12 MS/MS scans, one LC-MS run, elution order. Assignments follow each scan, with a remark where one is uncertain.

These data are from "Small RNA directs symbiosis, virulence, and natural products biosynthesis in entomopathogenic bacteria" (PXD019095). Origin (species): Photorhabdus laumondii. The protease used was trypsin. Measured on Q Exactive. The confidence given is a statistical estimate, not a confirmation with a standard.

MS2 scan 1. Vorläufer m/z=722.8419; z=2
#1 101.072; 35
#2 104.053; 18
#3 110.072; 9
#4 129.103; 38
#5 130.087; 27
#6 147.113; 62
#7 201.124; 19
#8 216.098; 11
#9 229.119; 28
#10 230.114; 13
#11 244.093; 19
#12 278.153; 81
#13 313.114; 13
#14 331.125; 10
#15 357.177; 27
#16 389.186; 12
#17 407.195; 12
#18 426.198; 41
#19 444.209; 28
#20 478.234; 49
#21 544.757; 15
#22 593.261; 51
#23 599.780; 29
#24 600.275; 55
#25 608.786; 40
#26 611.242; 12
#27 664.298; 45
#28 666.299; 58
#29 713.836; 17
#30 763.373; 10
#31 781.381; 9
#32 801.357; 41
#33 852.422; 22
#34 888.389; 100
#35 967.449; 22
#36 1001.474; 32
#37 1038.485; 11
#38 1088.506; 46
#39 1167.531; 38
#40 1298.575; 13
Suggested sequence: YLNSMGEKPDYK
Confidence: moderate
Could also be: none in contention
Interpreted peaks:
Imm-M: 104.053
y1-H2O: 129.103
y1-NH3: 130.087
y1: 147.113
y3-H2O: 407.195
b4: 478.234
b6: 666.299
parent-H2O^2: 713.836
y8: 967.449
b11: 1298.575
Likely co-fragmented peptide: IDQSISHANAEMK (2+, m/z 722.35): b2 229.119, y2 278.153, b3 357.177, b4 444.209, b7 781.381, b8 852.422

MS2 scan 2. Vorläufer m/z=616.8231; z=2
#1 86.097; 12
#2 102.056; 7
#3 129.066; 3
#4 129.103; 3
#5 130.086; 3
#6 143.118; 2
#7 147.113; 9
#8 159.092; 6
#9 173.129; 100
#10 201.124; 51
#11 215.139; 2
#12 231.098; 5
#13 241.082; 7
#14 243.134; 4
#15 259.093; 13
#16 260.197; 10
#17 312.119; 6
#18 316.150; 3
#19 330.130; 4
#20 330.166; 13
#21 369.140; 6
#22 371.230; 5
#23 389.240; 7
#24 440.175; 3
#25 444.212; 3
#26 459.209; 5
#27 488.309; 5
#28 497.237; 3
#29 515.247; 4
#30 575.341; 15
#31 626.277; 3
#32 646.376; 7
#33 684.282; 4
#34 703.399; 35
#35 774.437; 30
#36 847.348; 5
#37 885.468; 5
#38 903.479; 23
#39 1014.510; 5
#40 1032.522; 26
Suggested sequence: SLEEAGASVEIK
Confidence: very strong
Could also be: none in contention
Cleavages seen: 10 of 11
Source protein: Large ribosomal subunit protein bL12 (rplL, Q7N9A5)
Residues: 112-123
Interpreted peaks:
Imm-L/I: 86.097
Imm-E: 102.056
int(AG): 129.066
y1-H2O: 129.103
y1-NH3: 130.086
y1: 147.113
a2: 173.129
b2: 201.124
int(LE-CO): 215.139
int(EE-CO): 231.098
int(EE-H2O): 241.082
int(LE): 243.134
int(EE): 259.093
y2: 260.197
int(EEA-H2O): 312.119
int(SVE): 316.150
int(EEA): 330.130
b3: 330.166
y3-H2O: 371.230
y3: 389.240
b4: 459.209
y4: 488.309
y5: 575.341
y6: 646.376
y7: 703.399
y8: 774.437
y9-H2O: 885.468
y9: 903.479
y10-H2O: 1014.510
y10: 1032.522

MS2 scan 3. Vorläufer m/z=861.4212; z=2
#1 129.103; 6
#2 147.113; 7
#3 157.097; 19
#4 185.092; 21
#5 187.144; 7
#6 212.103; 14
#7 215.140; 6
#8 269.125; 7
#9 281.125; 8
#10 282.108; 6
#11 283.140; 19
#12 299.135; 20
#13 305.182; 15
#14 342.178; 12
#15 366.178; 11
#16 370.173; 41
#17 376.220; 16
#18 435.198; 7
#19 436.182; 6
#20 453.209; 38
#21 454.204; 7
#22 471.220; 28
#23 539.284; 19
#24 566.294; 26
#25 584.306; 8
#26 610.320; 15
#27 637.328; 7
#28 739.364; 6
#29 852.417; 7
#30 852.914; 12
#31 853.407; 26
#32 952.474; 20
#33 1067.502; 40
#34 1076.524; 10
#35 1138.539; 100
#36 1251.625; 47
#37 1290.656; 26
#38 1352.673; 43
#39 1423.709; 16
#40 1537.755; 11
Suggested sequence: SPNATIADVNEAYASAK
Confidence: very strong
Could also be: none in contention
Cleavages seen: 14 of 16
Source protein: Salicylaldehyde dehydrogenase (GPY51_03970, A0A6L9JIT4)
Residues: 37-53
Interpreted peaks:
y1-H2O: 129.103
y1: 147.113
a2: 157.097
b2: 185.092
int(TI-CO): 187.144
int(PN): 212.103
int(TI): 215.140
b3-H2O: 281.125
b3-NH3: 282.108
int(PNA): 283.140
b3: 299.135
y3: 305.182
a4: 342.178
b4: 370.173
y4: 376.220
b5-H2O: 453.209
b5: 471.220
y5: 539.284
b6-H2O: 566.294
b6: 584.306
y6: 610.320
b7-H2O: 637.328
y7: 739.364
parent-H2O^2: 852.417
parent-NH3^2: 852.914
y8: 853.407
y9: 952.474
y10: 1067.502
y11: 1138.539
y12: 1251.625
y13: 1352.673
y14: 1423.709
y15: 1537.755

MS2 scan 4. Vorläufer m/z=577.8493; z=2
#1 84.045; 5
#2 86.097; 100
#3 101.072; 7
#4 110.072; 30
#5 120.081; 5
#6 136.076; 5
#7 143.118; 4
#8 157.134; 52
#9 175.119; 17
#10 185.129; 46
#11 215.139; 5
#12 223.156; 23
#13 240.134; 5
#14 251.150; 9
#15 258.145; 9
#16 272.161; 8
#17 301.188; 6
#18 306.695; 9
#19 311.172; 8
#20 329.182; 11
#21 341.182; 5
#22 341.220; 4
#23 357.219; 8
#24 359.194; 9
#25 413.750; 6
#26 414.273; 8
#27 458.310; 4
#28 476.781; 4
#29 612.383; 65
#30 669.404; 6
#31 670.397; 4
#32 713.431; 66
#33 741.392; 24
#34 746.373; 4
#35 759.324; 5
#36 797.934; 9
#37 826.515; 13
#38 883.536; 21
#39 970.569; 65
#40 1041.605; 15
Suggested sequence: LASGITPQLVR
Confidence: very strong
Could also be: none in contention
Cleavages seen: 7 of 10
Source protein: Aminotransferase class I/II-fold pyridoxal phosphate-dependent enzyme (GPY51_20790, A0A6L9JU52)
Residues: 350-360
Interpreted peaks:
Imm-Q-NH3: 84.045
Imm-L/I: 86.097
Imm-Q: 101.072
a2: 157.134
y1: 175.119
b2: 185.129
int(IT): 215.139
int(SGI-H2O): 240.134
int(SGI): 258.145
b3: 272.161
a4: 301.188
y5^2: 306.695
b4-H2O: 311.172
b4: 329.182
int(QLV): 341.220
y6^2: 357.219
int(SGIT): 359.194
y9-H2O^2: 476.781
y5: 612.383
y6: 713.431
y7: 826.515
y8: 883.536
y9: 970.569
y10: 1041.605

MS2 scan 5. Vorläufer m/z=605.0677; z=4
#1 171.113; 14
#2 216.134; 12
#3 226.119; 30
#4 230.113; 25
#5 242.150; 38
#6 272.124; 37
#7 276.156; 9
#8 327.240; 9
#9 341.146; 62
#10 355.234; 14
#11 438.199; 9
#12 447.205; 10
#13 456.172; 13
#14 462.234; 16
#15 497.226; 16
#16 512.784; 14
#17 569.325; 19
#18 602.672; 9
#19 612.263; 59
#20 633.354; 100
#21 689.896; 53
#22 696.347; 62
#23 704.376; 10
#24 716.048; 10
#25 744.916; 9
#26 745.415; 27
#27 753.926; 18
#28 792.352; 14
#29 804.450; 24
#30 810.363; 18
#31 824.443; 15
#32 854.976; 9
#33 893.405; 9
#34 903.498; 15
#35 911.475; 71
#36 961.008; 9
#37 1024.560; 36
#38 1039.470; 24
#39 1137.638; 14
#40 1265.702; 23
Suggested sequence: VGDPQDPTTQIGALISKPHWEK
Confidence: very strong
Could also be: none in contention
Cleavages seen: 15 of 21
Source protein: 5-carboxymethyl-2-hydroxymuconate semialdehyde dehydrogenase (hpaE, A0A6L9JJ76)
Residues: 307-328
Interpreted peaks:
int(IG): 171.113
int(SK): 216.134
int(PQ): 226.119
int(TQ): 230.113
int(QI): 242.150
b3: 272.124
y2: 276.156
int(DPQ): 341.146
int(IGAL): 355.234
int(PQDP): 438.199
int(DPQD): 456.172
y3: 462.234
y8^2: 512.784
y9^2: 569.325
y16^3: 602.672
b6: 612.263
y11^2: 633.354
y12^2: 689.896
y5: 696.347
y19^3: 716.048
y13-H2O^2: 744.916
y13-NH3^2: 745.415
y13^2: 753.926
b8-H2O: 792.352
y14^2: 804.450
b8: 810.363
y6: 824.443
y15^2: 854.976
b9-H2O: 893.405
y16^2: 903.498
y7: 911.475
y17^2: 961.008
y8: 1024.560
b10: 1039.470
y9: 1137.638
y11: 1265.702

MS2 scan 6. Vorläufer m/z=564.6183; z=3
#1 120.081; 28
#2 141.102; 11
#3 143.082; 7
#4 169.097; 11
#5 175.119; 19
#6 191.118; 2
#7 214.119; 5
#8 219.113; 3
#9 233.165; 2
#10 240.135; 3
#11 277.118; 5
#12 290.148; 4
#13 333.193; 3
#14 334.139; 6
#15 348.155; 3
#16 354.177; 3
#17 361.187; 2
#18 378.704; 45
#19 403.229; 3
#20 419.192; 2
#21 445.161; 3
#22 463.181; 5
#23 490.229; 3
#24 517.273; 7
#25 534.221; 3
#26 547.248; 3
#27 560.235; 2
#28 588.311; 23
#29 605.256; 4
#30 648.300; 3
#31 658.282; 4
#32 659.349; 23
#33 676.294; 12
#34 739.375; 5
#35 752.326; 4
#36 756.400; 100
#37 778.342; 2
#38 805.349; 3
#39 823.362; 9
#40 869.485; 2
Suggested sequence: AAAFEGEFIPAANIDR
Confidence: very strong
Could also be: none in contention
Cleavages seen: 14 of 15
Source protein: Large ribosomal subunit protein uL10 (rplJ, Q7N9A6)
Residues: 110-125
Interpreted peaks:
Imm-F: 120.081
int(PA-CO): 141.102
b2: 143.082
int(PA): 169.097
y1: 175.119
int(AF-CO): 191.118
b3: 214.119
int(AF): 219.113
int(PAA): 240.135
int(FE): 277.118
y2: 290.148
a4: 333.193
int(FEG): 334.139
int(AFE): 348.155
int(PAAN): 354.177
b4: 361.187
y7^2: 378.704
y3: 403.229
int(AAFE): 419.192
int(FEGE): 463.181
b5: 490.229
y4: 517.273
b6: 547.248
y5: 588.311
a7: 648.300
b7-H2O: 658.282
y6: 659.349
b7: 676.294
y7-NH3: 739.375
y7: 756.400
b8-H2O: 805.349
b8: 823.362
y8: 869.485

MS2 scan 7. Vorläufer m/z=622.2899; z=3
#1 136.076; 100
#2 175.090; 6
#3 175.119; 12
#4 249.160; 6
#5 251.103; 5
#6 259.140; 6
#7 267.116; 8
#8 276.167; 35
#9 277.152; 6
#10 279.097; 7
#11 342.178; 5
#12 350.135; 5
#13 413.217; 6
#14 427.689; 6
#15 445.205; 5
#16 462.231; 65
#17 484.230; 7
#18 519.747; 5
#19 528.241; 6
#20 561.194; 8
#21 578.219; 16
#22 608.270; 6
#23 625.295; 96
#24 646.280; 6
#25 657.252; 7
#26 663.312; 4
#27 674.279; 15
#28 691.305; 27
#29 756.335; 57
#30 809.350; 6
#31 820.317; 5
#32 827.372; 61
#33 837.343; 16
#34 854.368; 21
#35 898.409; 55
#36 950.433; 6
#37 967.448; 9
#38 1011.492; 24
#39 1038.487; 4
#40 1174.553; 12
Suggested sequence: YDANNIYLAAMYGETR
Confidence: very strong
Could also be: none in contention
Cleavages seen: 12 of 15
Source protein: Porin OmpC (ompC, A0A6L9JEQ6)
Residues: 257-272
Interpreted peaks:
Imm-Y: 136.076
y1: 175.119
int(IY-CO): 249.160
a2: 251.103
y2-NH3: 259.140
y2: 276.167
int(IY): 277.152
b2: 279.097
int(NNI): 342.178
b3: 350.135
int(ANNI): 413.217
y4-NH3: 445.205
y4: 462.231
b5-NH3: 561.194
b5: 578.219
y5-NH3: 608.270
y5: 625.295
a6: 663.312
b6-NH3: 674.279
b6: 691.305
y6: 756.335
y7: 827.372
b7-NH3: 837.343
b7: 854.368
y8: 898.409
b8-NH3: 950.433
b8: 967.448
y9: 1011.492
b9: 1038.487
y10: 1174.553

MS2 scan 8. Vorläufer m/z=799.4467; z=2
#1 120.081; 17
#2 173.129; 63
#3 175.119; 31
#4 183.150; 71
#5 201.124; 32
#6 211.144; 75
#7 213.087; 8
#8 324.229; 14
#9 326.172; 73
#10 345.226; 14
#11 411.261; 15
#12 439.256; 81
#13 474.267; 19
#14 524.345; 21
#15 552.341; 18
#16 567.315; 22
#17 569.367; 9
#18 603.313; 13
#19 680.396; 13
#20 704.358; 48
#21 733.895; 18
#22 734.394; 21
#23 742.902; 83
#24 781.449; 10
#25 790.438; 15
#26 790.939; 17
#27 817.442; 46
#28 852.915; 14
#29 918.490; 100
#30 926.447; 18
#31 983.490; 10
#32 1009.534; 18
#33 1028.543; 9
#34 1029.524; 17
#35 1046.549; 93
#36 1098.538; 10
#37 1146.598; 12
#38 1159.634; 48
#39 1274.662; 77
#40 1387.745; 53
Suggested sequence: LPLDLQTLTEEAVR
Confidence: very strong
Could also be: none in contention
Cleavages seen: 12 of 13
Source protein: Glycine--tRNA ligase beta subunit (glyS, Q7MB99)
Residues: 496-509
Interpreted peaks:
y1: 175.119
a2: 183.150
b2: 211.144
b3: 324.229
int(PLD): 326.172
y3: 345.226
a4: 411.261
b4: 439.256
y4: 474.267
a5: 524.345
b5: 552.341
int(PLDLQ): 567.315
y5: 603.313
b6: 680.396
y6: 704.358
y13-H2O^2: 733.895
y13-NH3^2: 734.394
y13^2: 742.902
b7: 781.449
parent-H2O^2: 790.438
parent-H2O^2 isotope: 790.939
y7: 817.442
y8: 918.490
y9-H2O: 1028.543
y9-NH3: 1029.524
y9: 1046.549
y10: 1159.634
y11: 1274.662
y12: 1387.745

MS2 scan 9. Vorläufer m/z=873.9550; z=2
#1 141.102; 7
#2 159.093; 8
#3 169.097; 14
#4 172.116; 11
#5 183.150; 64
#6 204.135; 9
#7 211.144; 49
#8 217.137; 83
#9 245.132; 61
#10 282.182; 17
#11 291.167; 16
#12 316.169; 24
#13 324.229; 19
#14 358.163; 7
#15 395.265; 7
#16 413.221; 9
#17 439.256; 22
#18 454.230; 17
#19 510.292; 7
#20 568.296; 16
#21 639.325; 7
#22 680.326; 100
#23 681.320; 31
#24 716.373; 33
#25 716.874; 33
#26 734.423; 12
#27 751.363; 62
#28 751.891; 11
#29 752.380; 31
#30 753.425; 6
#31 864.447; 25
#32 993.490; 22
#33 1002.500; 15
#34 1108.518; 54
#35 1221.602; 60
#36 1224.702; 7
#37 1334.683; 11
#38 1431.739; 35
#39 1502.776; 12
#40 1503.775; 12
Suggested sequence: MIAPILDEIAPEYSGK
Confidence: very strong
Could also be: none in contention
Cleavages seen: 12 of 15
Source protein: Thioredoxin (trxA, A0A6L9JMT3)
Residues: 38-53
Interpreted peaks:
int(AP-CO): 141.102
int(AP): 169.097
int(PI-CO): 183.150
y2: 204.135
int(PI): 211.144
a2: 217.137
b2: 245.132
int(IAP): 282.182
y3: 291.167
b3: 316.169
int(PIL): 324.229
int(LDE): 358.163
int(IAPI): 395.265
b4: 413.221
int(PILD): 439.256
y4: 454.230
int(PILDE): 568.296
y6: 680.326
y6 isotope: 681.320
y13^2: 716.373
y13^2 isotope: 716.874
y7: 751.363
y14^2: 751.891
y8: 864.447
y9: 993.490
y10: 1108.518
y11: 1221.602
y12: 1334.683
y13: 1431.739
y14: 1502.776
y14 isotope: 1503.775

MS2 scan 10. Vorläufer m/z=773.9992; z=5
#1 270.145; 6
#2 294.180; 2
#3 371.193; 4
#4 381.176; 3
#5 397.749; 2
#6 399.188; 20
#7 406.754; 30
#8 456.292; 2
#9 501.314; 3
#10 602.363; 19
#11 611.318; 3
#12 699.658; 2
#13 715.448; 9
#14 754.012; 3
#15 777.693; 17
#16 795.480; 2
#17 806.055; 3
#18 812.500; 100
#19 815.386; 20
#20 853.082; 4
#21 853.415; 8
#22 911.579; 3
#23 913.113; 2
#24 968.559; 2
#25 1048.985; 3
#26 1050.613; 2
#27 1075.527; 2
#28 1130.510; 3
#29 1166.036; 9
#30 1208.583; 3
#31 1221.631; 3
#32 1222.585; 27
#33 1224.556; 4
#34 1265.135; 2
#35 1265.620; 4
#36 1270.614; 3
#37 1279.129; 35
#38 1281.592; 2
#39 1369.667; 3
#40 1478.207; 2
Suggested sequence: FGEDLFHTKPLEEEAESHYALIPTAEVPITNLVR
Confidence: strong
Could also be: none in contention
Cleavages seen: 11 of 33
Source protein: Serine--tRNA ligase (serS, Q7N6E7)
Residues: 213-246
Interpreted peaks:
int(PTA): 270.145
y7-H2O^2: 397.749
int(PTAE): 399.188
y7^2: 406.754
y8^2: 456.292
y4: 501.314
y5: 602.363
b18^3: 699.658
y6: 715.448
b19^3: 754.012
b20^3: 777.693
y7-NH3: 795.480
y7: 812.500
b21^3: 815.386
b22^3: 853.082
b22^3 isotope: 853.415
b18^2: 1048.985
b9: 1075.527
b19^2: 1130.510
b20^2: 1166.036
b21^2: 1222.585
b22-NH3^2: 1270.614
b22^2: 1279.129
b24-NH3^2: 1369.667
b26^2: 1478.207

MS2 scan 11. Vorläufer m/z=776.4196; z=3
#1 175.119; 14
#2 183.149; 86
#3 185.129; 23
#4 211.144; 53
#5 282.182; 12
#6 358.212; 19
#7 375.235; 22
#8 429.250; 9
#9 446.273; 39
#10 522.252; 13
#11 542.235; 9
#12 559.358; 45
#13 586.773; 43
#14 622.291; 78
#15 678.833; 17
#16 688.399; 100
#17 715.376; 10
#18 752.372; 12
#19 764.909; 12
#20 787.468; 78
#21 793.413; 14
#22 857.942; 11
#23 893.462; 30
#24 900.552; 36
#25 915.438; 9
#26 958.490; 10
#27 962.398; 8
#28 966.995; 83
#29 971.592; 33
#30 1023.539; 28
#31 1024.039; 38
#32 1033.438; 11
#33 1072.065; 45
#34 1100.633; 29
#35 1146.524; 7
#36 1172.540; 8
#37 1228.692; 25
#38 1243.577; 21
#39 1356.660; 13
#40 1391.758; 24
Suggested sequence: LAPLFAEGHYQEALVELASLR
Confidence: very strong
Could also be: none in contention
Cleavages seen: 17 of 20
Source protein: Glycine--tRNA ligase beta subunit (glyS, Q7MB99)
Residues: 625-645
Interpreted peaks:
y1: 175.119
int(PL-CO): 183.149
b2: 185.129
int(PL): 211.144
b3: 282.182
y3-NH3: 358.212
y3: 375.235
y4-NH3: 429.250
y4: 446.273
y5: 559.358
b12^2: 678.833
y6: 688.399
y13^2: 764.909
y7: 787.468
y15^2: 857.942
y16^2: 893.462
y8: 900.552
y17-NH3^2: 958.490
y17^2: 966.995
y9: 971.592
y18^2: 1023.539
y18^2 isotope: 1024.039
y19^2: 1072.065
y10: 1100.633
y11: 1228.692
b12: 1356.660
y12: 1391.758

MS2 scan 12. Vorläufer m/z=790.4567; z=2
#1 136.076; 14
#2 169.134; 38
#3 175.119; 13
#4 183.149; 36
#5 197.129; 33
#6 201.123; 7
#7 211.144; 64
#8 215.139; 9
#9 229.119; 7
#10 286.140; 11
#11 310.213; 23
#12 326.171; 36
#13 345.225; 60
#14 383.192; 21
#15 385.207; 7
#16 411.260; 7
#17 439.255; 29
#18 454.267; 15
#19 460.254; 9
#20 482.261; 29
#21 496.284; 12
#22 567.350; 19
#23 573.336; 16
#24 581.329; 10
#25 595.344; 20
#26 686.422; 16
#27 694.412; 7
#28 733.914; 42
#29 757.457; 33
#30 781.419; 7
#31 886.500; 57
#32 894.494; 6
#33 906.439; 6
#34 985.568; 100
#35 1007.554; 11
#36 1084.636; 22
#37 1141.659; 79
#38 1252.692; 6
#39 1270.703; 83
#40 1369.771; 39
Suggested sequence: LPVEGVVEAIIDGIR
Confidence: very strong
Could also be: none in contention
Cleavages seen: 13 of 14
Source protein: Adenosine deaminase (add, Q7N4H5)
Residues: 110-124
Interpreted peaks:
int(PV-CO): 169.134
y1: 175.119
a2: 183.149
int(PV): 197.129
int(VE-CO): 201.123
b2: 211.144
int(VE): 229.119
int(VEG): 286.140
b3: 310.213
int(PVE): 326.171
y3: 345.225
int(PVEG): 383.192
int(VEGV): 385.207
a4: 411.260
b4: 439.255
y4: 460.254
int(PVEGV): 482.261
a6: 567.350
y5: 573.336
int(PVEGVV): 581.329
b6: 595.344
y6: 686.422
b7: 694.412
y14^2: 733.914
y7: 757.457
y8: 886.500
b9: 894.494
y9: 985.568
y10: 1084.636
y11: 1141.659
y12-H2O: 1252.692
y12: 1270.703
y13: 1369.771